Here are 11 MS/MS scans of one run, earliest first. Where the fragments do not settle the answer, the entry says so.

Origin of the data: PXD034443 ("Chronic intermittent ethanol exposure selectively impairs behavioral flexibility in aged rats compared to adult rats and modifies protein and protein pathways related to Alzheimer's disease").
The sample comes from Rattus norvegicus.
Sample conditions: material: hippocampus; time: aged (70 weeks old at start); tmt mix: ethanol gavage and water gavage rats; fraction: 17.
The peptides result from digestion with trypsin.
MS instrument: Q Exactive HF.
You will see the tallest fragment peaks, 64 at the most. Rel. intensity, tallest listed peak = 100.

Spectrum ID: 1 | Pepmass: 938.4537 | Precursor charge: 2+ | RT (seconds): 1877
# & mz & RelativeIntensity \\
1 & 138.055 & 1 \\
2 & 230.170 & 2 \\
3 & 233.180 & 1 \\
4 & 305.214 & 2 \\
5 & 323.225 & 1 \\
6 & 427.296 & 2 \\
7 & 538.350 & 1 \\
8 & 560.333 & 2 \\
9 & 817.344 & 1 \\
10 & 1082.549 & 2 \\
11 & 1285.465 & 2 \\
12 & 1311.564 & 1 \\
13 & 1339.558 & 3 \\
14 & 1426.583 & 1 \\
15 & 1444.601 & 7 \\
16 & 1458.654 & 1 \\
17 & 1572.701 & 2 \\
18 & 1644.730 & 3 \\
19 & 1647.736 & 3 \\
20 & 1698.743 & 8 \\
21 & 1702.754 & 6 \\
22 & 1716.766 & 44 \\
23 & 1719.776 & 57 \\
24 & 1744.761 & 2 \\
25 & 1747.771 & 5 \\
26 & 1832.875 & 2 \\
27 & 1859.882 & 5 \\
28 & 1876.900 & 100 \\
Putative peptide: (+304.21)-NC(+57.02)SETQYESK(+304.21), carrying a sodium ion in place of a proton (+21.982 Da) at an undetermined site
Est. probability: 0.40
Ions assigned:
  538.350 y(2)
  305.214 tag ion

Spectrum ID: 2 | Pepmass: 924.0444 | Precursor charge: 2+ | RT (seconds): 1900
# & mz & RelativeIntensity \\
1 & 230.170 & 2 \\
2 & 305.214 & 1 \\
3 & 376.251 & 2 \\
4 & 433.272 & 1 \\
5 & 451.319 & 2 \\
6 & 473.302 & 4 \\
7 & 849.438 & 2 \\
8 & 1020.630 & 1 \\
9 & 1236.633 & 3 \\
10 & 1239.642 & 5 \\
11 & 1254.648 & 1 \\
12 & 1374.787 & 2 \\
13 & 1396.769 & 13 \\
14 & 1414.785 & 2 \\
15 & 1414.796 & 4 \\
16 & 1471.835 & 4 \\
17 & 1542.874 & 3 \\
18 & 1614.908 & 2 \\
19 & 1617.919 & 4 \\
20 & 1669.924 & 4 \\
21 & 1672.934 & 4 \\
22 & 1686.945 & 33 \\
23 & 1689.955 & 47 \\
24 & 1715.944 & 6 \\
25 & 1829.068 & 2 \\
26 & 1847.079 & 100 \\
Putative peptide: (+304.21)-AGPPAEK(+304.21)DK(+304.21) plus a sodium ion in place of a proton (+21.982 Da), site not determined
Est. probability: 0.40
Ions assigned:
  451.319 y(1)
  1471.835 y(8)
  376.251 b(1)
  433.272 b(2)
  849.438 b(6)
  1396.769 b(8)
  1847.079 precursor
  305.214 tag ion

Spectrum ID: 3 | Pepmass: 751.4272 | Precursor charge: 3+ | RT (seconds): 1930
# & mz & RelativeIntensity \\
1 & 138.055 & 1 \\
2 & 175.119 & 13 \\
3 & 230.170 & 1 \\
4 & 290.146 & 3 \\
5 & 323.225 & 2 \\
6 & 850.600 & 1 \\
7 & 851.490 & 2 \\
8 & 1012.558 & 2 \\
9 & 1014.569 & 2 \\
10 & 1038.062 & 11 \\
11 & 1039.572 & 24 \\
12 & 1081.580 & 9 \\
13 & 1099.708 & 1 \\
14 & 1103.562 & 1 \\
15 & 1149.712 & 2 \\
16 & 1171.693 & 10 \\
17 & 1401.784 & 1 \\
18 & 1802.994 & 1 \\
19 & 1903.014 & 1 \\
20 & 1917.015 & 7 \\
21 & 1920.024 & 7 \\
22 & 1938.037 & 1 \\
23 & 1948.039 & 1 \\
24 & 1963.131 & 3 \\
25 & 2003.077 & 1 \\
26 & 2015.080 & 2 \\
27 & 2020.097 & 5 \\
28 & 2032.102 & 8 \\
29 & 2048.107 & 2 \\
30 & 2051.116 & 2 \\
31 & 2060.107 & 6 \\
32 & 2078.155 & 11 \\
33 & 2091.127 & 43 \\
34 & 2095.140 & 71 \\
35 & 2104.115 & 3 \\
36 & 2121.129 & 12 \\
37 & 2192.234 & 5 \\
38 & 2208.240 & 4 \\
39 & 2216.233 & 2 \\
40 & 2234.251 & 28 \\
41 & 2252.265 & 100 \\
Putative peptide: (+304.21)-K(+304.21)LPSDTEK(+304.21)EDR plus a sodium ion in place of a proton (+21.982 Da), site not determined
Est. probability: 0.90
Ions assigned:
  175.119 y(1)
  290.146 y(2)
  851.490 y(4)
  1081.580 y(6)
  850.600 b(2)
  1171.693 b(5)
  1401.784 b(7)
  1963.131 b(9)
  2078.155 b(10)
  1039.572 b(10)^2+
  2252.265 precursor

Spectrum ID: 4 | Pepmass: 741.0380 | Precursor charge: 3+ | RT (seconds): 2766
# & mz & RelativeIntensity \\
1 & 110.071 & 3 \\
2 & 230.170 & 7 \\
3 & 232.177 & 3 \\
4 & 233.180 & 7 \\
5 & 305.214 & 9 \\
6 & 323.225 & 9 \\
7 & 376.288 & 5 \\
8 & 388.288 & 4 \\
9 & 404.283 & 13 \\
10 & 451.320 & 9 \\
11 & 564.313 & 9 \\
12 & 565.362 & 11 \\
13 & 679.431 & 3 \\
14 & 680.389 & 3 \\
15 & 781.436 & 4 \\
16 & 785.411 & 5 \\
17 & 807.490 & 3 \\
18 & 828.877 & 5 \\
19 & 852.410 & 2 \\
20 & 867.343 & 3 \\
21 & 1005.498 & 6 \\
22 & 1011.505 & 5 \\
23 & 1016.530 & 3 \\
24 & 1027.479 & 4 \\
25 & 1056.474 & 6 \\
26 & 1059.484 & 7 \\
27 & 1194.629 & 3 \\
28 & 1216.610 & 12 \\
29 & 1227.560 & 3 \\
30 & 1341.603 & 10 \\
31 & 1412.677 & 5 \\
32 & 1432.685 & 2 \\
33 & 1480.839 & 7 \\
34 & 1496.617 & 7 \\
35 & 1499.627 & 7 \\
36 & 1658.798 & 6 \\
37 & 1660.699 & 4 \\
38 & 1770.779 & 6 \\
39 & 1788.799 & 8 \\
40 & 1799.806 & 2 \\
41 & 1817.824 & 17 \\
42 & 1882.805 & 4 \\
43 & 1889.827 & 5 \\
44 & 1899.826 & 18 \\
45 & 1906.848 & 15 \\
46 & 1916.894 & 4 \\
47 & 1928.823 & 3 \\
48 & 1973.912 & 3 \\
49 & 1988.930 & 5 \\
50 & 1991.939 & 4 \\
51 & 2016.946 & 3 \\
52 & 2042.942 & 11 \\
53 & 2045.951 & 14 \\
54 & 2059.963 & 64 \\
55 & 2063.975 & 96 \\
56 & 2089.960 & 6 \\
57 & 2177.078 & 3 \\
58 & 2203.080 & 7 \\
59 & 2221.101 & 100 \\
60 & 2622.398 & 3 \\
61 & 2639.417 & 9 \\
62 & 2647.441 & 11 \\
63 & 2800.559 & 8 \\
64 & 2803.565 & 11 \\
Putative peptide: (+304.21)-VC(+57.02)PQTDAENVTDNK(+304.21) and a sodium ion in place of a proton (+21.982 Da), position not fixed by the fragments
Est. probability: 0.90
Ions assigned:
  451.320 y(1)
  565.362 y(2)
  680.389 y(3)
  781.436 y(4)
  1216.610 y(8)
  1432.685 y(10)
  1817.824 y(13)
  404.283 b(1)
  564.313 b(2)
  1005.498 b(6)
  1227.560 b(8)
  1341.603 b(9)
  1770.779 b(13)
  1799.806 y(13)-18
  376.288 a(1)
  2221.101 precursor
  305.214 tag ion

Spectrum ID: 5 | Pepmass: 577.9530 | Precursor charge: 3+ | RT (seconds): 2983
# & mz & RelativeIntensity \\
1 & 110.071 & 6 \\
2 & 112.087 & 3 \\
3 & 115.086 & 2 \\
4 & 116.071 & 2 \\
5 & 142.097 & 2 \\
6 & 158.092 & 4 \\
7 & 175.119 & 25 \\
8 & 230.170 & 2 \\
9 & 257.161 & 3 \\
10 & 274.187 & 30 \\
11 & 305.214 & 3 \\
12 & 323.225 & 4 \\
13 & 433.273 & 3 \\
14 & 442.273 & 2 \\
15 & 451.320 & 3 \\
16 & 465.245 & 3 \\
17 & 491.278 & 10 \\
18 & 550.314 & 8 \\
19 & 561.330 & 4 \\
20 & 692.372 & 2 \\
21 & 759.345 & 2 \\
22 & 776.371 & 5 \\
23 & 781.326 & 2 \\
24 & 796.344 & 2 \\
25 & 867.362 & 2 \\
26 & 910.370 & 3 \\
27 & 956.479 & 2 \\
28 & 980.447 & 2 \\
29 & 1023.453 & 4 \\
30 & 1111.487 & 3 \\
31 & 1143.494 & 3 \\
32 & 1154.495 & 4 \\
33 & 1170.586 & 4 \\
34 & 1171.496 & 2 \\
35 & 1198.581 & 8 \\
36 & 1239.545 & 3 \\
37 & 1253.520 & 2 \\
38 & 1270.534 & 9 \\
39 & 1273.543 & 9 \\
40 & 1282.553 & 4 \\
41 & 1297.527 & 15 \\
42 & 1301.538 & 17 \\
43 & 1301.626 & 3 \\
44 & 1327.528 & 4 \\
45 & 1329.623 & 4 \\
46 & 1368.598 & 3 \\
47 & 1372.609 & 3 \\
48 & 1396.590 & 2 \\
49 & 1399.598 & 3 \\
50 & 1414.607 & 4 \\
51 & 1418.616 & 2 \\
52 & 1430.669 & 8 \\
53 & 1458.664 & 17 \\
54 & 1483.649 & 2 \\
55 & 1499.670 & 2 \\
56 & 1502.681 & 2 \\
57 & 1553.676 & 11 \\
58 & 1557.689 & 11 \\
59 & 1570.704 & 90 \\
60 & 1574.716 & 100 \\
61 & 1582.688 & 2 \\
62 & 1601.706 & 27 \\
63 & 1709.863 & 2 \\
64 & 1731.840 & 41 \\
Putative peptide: (+304.21)-QQMLENQMEVR + a sodium ion in place of a proton (+21.982 Da) (site open)
Est. probability: 0.90
Ions assigned:
  175.119 y(1)
  274.187 y(2)
  776.371 y(6)
  433.273 b(1)
  561.330 b(2)
  692.372 b(3)
  956.479 b(5)
  1198.581 b(7)
  1329.623 b(8)
  1458.664 b(9)
  158.092 y(1)-17
  257.161 y(2)-17
  759.345 y(6)-17
  910.370 y(7)-17
  1023.453 y(8)-17
  1154.495 y(9)-17
  1282.553 y(10)-17
  1170.586 a(7)
  1301.626 a(8)
  1430.669 a(9)
  1731.840 precursor
  112.087 Imm-R-17
  305.214 tag ion

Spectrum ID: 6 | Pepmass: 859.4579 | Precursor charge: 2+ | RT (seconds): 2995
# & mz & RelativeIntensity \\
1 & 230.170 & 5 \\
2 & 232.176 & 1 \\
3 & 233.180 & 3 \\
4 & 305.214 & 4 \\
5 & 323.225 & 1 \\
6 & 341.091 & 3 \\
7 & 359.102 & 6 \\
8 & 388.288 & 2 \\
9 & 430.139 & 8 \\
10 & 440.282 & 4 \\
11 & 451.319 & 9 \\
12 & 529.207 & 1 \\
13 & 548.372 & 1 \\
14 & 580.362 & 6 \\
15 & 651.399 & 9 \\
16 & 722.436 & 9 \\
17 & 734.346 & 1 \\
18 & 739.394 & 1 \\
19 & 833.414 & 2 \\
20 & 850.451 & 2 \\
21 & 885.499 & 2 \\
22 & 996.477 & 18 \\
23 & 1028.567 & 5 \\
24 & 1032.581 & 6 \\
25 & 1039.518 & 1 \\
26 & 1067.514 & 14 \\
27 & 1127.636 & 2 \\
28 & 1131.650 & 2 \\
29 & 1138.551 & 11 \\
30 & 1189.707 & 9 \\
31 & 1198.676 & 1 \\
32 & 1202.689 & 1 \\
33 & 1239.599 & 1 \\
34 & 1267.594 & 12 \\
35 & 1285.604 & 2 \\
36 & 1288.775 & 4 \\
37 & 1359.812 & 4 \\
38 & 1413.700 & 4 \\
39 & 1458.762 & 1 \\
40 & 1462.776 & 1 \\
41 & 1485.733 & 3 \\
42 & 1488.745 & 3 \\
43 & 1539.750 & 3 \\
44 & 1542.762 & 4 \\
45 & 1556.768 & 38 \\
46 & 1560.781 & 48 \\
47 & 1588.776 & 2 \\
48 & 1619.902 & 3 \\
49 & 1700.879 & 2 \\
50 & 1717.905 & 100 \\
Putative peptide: (+304.21)-C(+57.02)SQ(-17.03)AVYAAEK(+304.21)
Est. probability: 0.70
Ions assigned:
  451.319 y(1)
  580.362 y(2)
  651.399 y(3)
  722.436 y(4)
  885.499 y(5)
  734.346 b(4)
  833.414 b(5)
  996.477 b(6)
  1067.514 b(7)
  1138.551 b(8)
  1267.594 b(9)
  1039.518 a(7)
  1239.599 a(9)
  850.451 precursor-18^2+
  1717.905 precursor
  305.214 tag ion

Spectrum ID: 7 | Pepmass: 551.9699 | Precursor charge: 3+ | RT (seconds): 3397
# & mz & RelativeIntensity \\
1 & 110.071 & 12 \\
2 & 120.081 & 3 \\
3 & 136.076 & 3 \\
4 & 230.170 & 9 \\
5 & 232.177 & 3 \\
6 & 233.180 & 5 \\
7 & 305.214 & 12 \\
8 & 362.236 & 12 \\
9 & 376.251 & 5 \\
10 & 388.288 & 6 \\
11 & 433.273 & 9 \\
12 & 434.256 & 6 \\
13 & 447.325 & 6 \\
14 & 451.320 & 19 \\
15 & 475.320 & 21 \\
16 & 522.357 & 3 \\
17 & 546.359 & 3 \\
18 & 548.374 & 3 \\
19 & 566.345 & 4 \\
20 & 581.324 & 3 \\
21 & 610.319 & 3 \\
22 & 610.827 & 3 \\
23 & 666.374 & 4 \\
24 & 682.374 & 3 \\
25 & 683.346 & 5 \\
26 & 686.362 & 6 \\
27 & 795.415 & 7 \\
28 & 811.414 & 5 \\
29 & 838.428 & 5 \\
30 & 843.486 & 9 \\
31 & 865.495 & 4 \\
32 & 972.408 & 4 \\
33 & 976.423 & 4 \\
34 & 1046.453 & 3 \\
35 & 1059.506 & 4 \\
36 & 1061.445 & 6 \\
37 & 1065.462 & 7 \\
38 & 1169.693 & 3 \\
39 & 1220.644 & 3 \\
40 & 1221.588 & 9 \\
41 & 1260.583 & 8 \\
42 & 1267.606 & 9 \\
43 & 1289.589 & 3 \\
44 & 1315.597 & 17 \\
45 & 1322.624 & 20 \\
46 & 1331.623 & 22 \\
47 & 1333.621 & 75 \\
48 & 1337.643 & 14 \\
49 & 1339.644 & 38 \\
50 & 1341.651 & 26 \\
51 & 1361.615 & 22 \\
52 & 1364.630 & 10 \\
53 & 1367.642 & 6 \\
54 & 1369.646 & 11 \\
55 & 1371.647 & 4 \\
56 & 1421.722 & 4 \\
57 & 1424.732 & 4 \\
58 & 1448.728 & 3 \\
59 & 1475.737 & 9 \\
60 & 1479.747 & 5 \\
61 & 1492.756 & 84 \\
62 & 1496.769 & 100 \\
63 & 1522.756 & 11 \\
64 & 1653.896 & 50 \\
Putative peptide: (+304.21)-EFTEAVEAK(+304.21) with a sodium ion in place of a proton (+21.982 Da); the site is not settled
Est. probability: 0.40
Ions assigned:
  451.320 y(1)
  522.357 y(2)
  843.486 y(5)
  1220.644 y(8)
  610.827 y(8)^2+
  434.256 b(1)
  581.324 b(2)
  682.374 b(3)
  811.414 b(4)
  1653.896 precursor
  120.081 Imm-F
  305.214 tag ion

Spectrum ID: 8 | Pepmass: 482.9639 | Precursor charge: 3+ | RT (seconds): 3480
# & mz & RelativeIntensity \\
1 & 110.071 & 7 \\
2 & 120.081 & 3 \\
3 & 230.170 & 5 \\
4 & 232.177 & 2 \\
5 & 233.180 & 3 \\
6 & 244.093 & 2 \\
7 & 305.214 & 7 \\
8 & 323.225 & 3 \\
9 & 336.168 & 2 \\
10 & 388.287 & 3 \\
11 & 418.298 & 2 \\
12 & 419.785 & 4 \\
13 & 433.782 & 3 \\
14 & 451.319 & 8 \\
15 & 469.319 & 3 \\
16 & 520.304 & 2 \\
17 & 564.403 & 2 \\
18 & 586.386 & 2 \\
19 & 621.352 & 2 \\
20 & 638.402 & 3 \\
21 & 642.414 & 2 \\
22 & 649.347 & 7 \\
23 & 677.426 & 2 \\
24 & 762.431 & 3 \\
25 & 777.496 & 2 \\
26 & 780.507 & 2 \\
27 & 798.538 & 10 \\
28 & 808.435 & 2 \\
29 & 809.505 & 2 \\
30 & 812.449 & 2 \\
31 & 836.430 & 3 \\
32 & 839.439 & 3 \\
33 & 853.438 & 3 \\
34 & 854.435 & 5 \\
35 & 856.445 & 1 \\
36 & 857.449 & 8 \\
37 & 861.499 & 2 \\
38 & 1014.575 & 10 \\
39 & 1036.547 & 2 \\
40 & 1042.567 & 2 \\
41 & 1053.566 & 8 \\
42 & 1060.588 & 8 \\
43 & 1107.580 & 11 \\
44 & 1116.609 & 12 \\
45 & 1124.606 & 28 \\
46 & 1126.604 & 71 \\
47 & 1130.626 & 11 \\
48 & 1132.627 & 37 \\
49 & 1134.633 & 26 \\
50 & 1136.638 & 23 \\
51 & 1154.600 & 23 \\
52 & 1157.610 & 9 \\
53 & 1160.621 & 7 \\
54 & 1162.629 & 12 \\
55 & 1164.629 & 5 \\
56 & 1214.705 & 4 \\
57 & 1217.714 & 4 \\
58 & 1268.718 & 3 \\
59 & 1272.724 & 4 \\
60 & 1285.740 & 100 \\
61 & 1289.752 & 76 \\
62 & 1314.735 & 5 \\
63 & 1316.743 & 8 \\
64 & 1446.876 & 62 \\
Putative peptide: unassigned

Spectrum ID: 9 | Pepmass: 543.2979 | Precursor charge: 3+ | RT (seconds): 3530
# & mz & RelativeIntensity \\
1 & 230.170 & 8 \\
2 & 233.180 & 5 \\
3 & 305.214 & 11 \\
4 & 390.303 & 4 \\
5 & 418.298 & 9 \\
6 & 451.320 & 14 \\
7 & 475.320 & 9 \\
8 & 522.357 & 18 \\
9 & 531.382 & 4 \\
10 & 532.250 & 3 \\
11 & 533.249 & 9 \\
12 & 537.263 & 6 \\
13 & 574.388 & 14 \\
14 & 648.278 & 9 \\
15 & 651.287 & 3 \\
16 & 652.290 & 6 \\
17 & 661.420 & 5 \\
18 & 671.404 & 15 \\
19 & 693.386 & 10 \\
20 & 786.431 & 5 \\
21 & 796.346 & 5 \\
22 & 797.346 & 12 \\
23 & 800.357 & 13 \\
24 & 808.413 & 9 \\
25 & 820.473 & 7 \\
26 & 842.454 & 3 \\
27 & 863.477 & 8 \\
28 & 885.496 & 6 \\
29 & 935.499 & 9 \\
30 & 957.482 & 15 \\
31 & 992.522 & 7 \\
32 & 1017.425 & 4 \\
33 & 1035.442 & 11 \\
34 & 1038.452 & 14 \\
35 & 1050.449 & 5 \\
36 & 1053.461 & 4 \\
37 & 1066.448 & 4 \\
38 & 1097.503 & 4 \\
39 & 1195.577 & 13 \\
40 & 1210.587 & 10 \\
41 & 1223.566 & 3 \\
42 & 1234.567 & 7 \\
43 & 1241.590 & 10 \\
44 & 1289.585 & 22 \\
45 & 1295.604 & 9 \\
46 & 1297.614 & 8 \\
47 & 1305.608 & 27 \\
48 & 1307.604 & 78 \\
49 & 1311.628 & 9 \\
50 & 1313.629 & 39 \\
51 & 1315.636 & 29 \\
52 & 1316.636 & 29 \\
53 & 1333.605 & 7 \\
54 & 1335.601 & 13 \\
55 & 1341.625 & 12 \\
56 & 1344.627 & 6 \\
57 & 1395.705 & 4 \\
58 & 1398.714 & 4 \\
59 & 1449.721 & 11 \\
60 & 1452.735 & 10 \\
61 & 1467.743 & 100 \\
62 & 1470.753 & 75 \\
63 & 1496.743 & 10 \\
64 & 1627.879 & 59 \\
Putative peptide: (+304.21)-ILSSDDYGK(+304.21) with a sodium ion in place of a proton (+21.982 Da) (unlocalised)
Est. probability: 0.40
Ions assigned:
  451.320 y(1)
  671.404 y(3)
  808.413 y(4)
  1097.503 y(7)
  1210.587 y(8)
  418.298 b(1)
  531.382 b(2)
  820.473 b(5)
  957.482 b(6)
  390.303 a(1)
  1627.879 precursor
  305.214 tag ion

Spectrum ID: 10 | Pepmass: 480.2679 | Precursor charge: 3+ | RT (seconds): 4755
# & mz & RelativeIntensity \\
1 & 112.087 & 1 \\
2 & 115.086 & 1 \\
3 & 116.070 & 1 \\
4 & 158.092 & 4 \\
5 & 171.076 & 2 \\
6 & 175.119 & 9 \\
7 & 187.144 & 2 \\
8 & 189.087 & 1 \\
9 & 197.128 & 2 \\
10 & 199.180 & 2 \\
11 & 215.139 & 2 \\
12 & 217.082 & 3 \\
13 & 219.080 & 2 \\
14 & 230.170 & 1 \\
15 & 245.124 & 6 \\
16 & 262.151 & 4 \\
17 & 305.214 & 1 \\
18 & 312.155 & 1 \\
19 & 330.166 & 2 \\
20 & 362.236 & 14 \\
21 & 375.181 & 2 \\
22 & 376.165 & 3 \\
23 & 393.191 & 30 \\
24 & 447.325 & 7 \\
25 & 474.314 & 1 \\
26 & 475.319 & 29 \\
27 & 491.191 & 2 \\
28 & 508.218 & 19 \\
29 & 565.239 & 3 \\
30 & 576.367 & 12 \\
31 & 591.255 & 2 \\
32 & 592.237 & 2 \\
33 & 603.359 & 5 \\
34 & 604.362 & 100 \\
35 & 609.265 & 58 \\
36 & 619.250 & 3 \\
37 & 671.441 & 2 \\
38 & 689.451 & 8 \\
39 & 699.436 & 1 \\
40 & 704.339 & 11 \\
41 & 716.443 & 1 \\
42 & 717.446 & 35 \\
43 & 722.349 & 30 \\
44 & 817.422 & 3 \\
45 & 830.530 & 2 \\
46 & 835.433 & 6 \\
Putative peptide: (+304.21)-GLEILTDMSR
Est. probability: 0.99
Formula: C55[13C]7H108N14[15N]2O20S
Order not shown by the fragments: none
Ions assigned:
  175.119 y(1)
  262.151 y(2)
  393.191 y(3)
  508.218 y(4)
  609.265 y(5)
  722.349 y(6)
  835.433 y(7)
  362.236 b(1)
  475.319 b(2)
  604.362 b(3)
  717.446 b(4)
  830.530 b(5)
  158.092 y(1)-17
  245.124 y(2)-17
  375.181 y(3)-18
  376.165 y(3)-17
  491.191 y(4)-17
  591.255 y(5)-18
  592.237 y(5)-17
  704.339 y(6)-18
  817.422 y(7)-18
  699.436 b(4)-18
  447.325 a(2)
  576.367 a(3)
  689.451 a(4)
  187.144 LT-28 internal
  189.087 TD-28 internal
  197.128 LT-18 internal
  215.139 LT internal
  217.082 TD internal
  219.080 MS internal
  312.155 LTD-18 internal
  330.166 LTD internal
  112.087 Imm-R-17
  305.214 tag ion

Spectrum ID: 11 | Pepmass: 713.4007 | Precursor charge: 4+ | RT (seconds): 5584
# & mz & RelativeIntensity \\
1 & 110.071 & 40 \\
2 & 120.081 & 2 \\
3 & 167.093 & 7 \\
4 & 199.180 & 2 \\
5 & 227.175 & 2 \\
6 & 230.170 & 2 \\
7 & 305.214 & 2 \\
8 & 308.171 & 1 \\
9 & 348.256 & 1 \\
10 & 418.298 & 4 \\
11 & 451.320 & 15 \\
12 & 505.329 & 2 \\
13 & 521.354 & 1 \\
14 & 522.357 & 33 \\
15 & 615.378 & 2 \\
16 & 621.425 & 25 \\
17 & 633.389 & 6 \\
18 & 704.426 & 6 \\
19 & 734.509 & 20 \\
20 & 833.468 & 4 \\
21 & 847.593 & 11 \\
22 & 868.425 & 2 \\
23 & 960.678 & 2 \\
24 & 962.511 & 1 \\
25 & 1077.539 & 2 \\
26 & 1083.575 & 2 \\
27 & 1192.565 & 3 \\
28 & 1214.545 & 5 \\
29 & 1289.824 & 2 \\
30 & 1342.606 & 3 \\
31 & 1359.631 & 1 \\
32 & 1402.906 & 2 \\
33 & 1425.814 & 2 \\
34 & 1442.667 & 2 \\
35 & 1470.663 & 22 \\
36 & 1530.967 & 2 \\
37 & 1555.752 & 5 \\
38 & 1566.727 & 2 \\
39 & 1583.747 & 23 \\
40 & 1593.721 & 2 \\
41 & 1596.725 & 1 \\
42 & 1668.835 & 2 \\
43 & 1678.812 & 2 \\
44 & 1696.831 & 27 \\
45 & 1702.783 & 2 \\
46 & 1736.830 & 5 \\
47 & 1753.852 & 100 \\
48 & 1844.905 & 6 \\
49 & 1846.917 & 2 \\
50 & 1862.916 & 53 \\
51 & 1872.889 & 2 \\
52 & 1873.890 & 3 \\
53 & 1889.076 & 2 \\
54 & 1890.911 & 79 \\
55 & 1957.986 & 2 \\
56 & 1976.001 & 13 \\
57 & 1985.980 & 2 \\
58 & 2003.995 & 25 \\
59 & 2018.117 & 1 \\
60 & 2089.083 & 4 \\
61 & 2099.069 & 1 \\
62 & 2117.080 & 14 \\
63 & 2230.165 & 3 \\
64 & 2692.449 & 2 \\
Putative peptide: (+304.21)-ISQAEEDDQQLLGHLLLVAK(+304.21), carrying a sodium ion in place of a proton (+21.982 Da) at an undetermined site
Est. probability: 0.90
Ions assigned:
  451.320 y(1)
  522.357 y(2)
  621.425 y(3)
  734.509 y(4)
  847.593 y(5)
  960.678 y(6)
  1889.076 y(14)
  2018.117 y(15)
  418.298 b(1)
  505.329 b(2)
  633.389 b(3)
  704.426 b(4)
  833.468 b(5)
  962.511 b(6)
  1077.539 b(7)
  1214.545 b(8)
  1342.606 b(9)
  1470.663 b(10)
  1583.747 b(11)
  1696.831 b(12)
  1753.852 b(13)
  1890.911 b(14)
  2003.995 b(15)
  2117.080 b(16)
  2230.165 b(17)
  615.378 b(3)-18
  1566.727 b(11)-17
  1678.812 b(12)-18
  1736.830 b(13)-17
  1872.889 b(14)-18
  1873.890 b(14)-17
  1985.980 b(15)-18
  2099.069 b(16)-18
  1442.667 a(10)
  1555.752 a(11)
  1668.835 a(12)
  1862.916 a(14)
  1976.001 a(15)
  2089.083 a(16)
  199.180 LL-28 internal
  227.175 LL internal
  308.171 LGH internal
  110.071 Imm-H
  305.214 tag ion